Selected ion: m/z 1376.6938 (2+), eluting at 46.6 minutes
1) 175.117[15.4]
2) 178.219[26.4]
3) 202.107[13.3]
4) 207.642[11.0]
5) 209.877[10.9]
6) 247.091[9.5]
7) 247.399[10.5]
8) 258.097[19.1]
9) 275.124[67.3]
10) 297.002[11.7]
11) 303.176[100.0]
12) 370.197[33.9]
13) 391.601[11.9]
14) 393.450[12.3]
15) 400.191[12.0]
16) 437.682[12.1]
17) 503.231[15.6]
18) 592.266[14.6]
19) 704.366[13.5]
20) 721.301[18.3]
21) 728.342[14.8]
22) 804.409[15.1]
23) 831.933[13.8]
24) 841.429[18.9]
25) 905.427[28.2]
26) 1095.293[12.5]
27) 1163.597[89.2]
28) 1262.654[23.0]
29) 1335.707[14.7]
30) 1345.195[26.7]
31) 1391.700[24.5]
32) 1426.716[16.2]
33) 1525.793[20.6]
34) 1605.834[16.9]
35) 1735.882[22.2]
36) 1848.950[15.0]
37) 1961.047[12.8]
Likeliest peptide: HHLDAM[+15.9949]AIIETLEVPVYLVSSN[+0.9840]GAR (98%)
Mods: oxidation on M6 and deamidation on N22
Chemical formula: C121H194N32O39S
Theoretical neutral mass: 2751.3902 Da
Intensity explained: 68%
Backbone bonds with an ion: 13 of 24
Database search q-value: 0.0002
Source protein: Cof-like hydrolase (Fjoh_2727, A5FGB8)
Organism: Flavobacterium johnsoniae
Measured neutral mass: 2751.373 Da
Interpreted peaks:
y1: 175.12
b2: 275.12
y3: 303.18
b3-H2O: 370.20
y4-H2O: 400.19
b4: 503.23
y6: 592.27
b6: 721.30
b7-CH4SO: 728.34
y8: 804.41
b8-CH4SO: 841.43
b8: 905.43
y11: 1163.60
y12: 1262.65
y13: 1391.70
b13-CH4SO: 1426.72
b14-CH4SO: 1525.79
y15: 1605.83
y18: 1961.05

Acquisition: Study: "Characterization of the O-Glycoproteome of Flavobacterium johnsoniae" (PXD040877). Source organism: Flavobacterium johnsoniae UW101. Recorded for this sample: strain: UW101; material: soluble fraction; extract: SDS-PAGE gel bands, trypsin digest. The digest was prepared with trypsin. For these measurements the instrument was Orbitrap Fusion Lumos.